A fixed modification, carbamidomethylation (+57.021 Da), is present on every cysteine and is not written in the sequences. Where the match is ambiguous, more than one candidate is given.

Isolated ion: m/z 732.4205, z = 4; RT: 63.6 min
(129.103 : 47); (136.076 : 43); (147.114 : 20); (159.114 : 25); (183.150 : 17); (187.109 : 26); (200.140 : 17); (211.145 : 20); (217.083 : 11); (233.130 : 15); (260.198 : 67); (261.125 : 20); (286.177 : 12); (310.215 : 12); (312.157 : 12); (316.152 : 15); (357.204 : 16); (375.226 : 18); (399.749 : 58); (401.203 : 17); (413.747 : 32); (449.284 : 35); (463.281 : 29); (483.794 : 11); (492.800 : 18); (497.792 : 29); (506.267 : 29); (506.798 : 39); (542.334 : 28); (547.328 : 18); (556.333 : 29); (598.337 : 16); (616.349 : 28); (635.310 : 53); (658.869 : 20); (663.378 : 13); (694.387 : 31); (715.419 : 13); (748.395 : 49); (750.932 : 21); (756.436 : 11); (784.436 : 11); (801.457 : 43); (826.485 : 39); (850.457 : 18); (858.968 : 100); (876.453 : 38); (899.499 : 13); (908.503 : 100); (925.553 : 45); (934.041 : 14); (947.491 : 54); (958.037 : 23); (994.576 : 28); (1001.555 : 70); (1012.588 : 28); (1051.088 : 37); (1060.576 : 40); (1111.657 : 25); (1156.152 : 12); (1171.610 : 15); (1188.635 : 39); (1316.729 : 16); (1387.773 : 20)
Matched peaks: y1 at 147.114, y2 at 260.198, y3 at 375.226, y4 at 506.267, y5 at 635.310, y6 at 748.395, y7 at 876.453, y8 at 947.491, y9 at 1060.576, y10 at 1188.635, y11 at 1316.729, y11++ at 658.869, y12 at 1387.773, y12++ at 694.387, y13++ at 750.932, y14++ at 801.457, y15++ at 858.968, y16++ at 908.503, y17++ at 958.037, y18++ at 1001.555, y19++ at 1051.088, y21++ at 1156.152, b2 at 261.125, b5 at 616.349, b6++ at 357.204, b7 at 826.485, b7++ at 413.747, b8 at 925.553, b8++ at 463.281, b9 at 1012.588, b9++ at 506.798, b10 at 1111.657, b10++ at 556.333, b12++ at 663.378, b17++ at 934.041, y1-H2O at 129.103, y10-NH3 at 1171.610, y15-NH3++ at 850.457, y16-H2O++ at 899.499, b5-H2O at 598.337, b9-H2O at 994.576, b9-H2O++ at 497.792, b10-H2O++ at 547.328, a2 at 233.130, internal-VS-CO at 159.114, internal-PL-CO at 183.150, internal-VS at 187.109, internal-AK at 200.140, internal-PL at 211.145, internal-DT at 217.083, internal-VSV at 286.177, internal-PLV at 310.215, internal-VDT at 316.152, internal-SVVD at 401.203, immonium Y at 136.076
ID: YPVKQPLVSVVDTIAKQLAQIEMDLK
Probability correct: 90%
Modifications: none; Molecular formula: C133H224N32O39S; Monoisotopic mass: 2925.6249 Da; Error: +9.5 ppm; Matched intensity: 89%; Protein: V-type proton ATPase subunit C 2 (ATP6V1C2, Q8NEY4); Location: 111-136; Organism: Homo sapiens; Measured neutral mass: 2925.653 Da; Residues the ladder does not order: Y1-P2, V3-Q5

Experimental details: organism=Homo sapiens. Protease used: trypsin. Ions fragmented via HCD.